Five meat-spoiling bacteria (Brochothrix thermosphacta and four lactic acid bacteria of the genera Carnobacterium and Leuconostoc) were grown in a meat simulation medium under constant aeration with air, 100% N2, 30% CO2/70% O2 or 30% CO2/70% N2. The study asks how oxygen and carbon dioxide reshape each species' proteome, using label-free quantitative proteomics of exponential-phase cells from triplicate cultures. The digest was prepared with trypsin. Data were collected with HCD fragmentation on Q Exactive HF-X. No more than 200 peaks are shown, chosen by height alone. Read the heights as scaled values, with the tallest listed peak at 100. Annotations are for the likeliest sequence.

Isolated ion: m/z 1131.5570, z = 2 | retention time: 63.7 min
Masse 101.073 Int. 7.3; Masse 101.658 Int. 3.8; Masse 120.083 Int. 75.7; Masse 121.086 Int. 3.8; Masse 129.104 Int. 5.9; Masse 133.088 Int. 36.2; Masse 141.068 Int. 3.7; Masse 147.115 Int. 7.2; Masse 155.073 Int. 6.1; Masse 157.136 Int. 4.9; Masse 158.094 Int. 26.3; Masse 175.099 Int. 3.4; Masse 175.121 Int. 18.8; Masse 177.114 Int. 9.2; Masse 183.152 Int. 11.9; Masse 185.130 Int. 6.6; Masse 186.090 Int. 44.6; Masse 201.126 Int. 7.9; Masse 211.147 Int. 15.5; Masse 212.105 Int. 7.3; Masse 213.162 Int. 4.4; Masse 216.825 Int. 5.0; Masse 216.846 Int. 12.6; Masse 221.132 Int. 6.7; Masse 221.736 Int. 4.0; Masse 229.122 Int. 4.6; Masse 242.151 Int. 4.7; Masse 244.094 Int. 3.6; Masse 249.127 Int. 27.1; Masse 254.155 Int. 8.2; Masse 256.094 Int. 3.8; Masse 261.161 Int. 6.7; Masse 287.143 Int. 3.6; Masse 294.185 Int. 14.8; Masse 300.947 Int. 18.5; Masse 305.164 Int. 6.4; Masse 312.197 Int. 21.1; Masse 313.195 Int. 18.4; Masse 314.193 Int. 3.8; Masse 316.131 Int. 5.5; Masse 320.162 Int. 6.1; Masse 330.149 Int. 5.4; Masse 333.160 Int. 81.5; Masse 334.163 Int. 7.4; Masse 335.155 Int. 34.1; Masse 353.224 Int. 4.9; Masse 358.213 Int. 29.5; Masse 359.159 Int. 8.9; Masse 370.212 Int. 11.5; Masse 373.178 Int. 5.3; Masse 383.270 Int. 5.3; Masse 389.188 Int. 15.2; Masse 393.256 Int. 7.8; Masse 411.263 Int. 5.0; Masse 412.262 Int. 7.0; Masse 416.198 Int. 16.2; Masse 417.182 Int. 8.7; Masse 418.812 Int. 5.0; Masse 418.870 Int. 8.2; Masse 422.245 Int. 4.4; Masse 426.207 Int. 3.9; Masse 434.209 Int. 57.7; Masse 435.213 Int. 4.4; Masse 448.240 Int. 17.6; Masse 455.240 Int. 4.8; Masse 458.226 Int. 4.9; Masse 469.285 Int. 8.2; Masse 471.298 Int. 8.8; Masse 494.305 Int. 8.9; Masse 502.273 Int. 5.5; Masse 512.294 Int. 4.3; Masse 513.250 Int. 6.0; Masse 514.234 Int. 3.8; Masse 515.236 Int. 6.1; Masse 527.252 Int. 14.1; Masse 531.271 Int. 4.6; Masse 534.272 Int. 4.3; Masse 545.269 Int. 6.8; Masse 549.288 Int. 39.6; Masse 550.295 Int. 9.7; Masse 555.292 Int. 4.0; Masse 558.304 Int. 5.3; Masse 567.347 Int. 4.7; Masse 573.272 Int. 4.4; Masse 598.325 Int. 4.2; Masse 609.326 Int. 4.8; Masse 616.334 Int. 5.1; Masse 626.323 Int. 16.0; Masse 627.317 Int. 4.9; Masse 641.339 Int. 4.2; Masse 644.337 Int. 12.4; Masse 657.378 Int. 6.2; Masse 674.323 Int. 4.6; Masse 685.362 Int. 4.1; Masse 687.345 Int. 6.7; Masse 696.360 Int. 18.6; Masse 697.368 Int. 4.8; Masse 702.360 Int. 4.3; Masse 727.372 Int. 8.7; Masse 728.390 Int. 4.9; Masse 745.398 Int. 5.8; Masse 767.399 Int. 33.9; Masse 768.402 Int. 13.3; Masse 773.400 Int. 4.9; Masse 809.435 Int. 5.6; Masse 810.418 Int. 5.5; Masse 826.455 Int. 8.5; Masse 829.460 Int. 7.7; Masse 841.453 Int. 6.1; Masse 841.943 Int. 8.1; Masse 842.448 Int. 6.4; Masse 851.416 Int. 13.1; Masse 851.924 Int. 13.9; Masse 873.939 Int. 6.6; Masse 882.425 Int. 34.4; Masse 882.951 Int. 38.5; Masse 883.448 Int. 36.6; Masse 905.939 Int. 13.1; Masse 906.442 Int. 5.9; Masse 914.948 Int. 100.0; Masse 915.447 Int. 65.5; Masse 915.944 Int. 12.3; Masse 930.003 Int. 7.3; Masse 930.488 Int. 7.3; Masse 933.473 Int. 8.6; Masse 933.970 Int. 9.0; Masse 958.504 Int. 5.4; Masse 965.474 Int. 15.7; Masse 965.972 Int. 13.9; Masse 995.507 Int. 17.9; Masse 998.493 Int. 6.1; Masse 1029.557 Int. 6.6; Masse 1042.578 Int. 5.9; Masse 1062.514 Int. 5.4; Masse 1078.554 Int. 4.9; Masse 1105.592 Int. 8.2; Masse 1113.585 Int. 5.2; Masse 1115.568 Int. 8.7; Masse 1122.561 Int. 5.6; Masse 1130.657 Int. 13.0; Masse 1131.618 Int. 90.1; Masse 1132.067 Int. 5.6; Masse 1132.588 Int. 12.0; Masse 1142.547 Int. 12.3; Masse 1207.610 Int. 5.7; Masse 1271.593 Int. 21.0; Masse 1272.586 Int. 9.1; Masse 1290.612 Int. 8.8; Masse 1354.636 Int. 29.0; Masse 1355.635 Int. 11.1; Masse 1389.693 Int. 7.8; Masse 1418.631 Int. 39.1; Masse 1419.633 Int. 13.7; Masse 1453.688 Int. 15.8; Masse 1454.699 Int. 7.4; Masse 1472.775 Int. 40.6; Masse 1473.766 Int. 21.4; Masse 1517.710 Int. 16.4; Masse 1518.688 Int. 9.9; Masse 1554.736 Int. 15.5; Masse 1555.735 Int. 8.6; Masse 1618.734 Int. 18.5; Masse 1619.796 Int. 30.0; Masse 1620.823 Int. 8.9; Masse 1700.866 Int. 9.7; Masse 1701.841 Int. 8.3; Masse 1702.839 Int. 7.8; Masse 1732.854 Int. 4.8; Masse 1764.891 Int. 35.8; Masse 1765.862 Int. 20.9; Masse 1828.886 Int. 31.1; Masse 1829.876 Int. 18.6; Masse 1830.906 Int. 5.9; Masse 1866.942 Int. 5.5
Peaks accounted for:
| m/z | ion |
|---|---|
| 175.12 | y1 +R |
| 335.16 | y2 +C[+57.0215] |
| 448.24 | y3 +I |
| 549.29 | y4 +T |
| 696.36 | y5 +F |
| 767.40 | y6 +A |
| 882.43 | y7 +D |
| 995.51 | y8 +I |
| 1142.55 | y9 +M[+15.9949] |
| 1271.59 | y10 +E |
| 1418.63 | y11 +M[+15.9949] |
| 1517.71 | y12 +V |
| 1828.89 | y15 +PLT |
| 914.95 | y15^2 |
| 965.47 | y16^2 +T |
| 186.09 | b2 +NA |
| 333.16 | b3 +F |
| 434.21 | b4 +T |
| 745.40 | b7 +PLT |
| 1078.55 | y9-CH4SO |
| 1354.64 | y11-CH4SO |
| 1764.89 | y15-CH4SO |
| 882.95 | y15-CH4SO^2 |
| 905.94 | y15-H2O^2 |
| 933.47 | y16-CH4SO^2 |
| 316.13 | b3-NH3 |
| 416.20 | b4-H2O |
| 417.18 | b4-NH3 |
| 513.25 | b5-H2O |
| 514.23 | b5-NH3 |
| 627.32 | b6-NH3 |
| 826.46 | b8-H2O |
| 158.09 | a2 |
| 305.16 | a3 |
| 183.15 | PL-CO internal |
| 211.15 | PL internal |
| 221.13 | FT-CO internal |
| 229.12 | ID internal |
| 249.13 | FT internal |
| 294.19 | TPL-H2O internal |
| 312.20 | TPL internal |
| 320.16 | AFT internal |
| 411.26 | PLTV internal |
| 558.30 | PLTVM[+15.9949] internal |
| 687.35 | PLTVM[+15.9949]E internal |
| 120.08 | imm F |
| 121.09 | imm F isotope |
| 334.16 | b3 isotope |
| 435.21 | b4 isotope |
| 550.30 | y4 isotope |
| 697.37 | y5 isotope |
| 768.40 | y6 isotope |
| 883.45 | y15-CH4SO^2 isotope |
| 906.44 | y15-H2O^2 isotope |
| 915.45 | y15^2 isotope |
| 915.94 | y15^2 2nd isotope |
| 933.97 | y16-CH4SO^2 isotope |
| 965.97 | y16^2 isotope |
| 1272.59 | y10 isotope |
| 1355.64 | y11-CH4SO isotope |
| 1419.63 | y11 isotope |
| 1829.88 | y15 isotope |
Likeliest peptide: NAFTPLTVM[+15.9949]EM[+15.9949]IDAFTIC[+57.0215]R (fairly confident)
Modified residues: oxidation on M9, oxidation on M11 and carbamidomethylation on C18
Formula: C98H156N24O31S3
Calculated mass: 2261.0530 Da
Precursor mass error: +20.5 ppm
Explained intensity: 56%
Taxon: Brochothrix thermosphacta
Order taken from the database: N1-A2, P5-T7
Probable second peptide in the scan: VTAADSVFPFAQAETAWLPNK (2+, m/z 1132.09): y1 147.12, b2 201.13, y2 261.16, y3 358.21, y4 471.30, b7 644.34, y5 657.38, y9 1029.56, y13 1472.78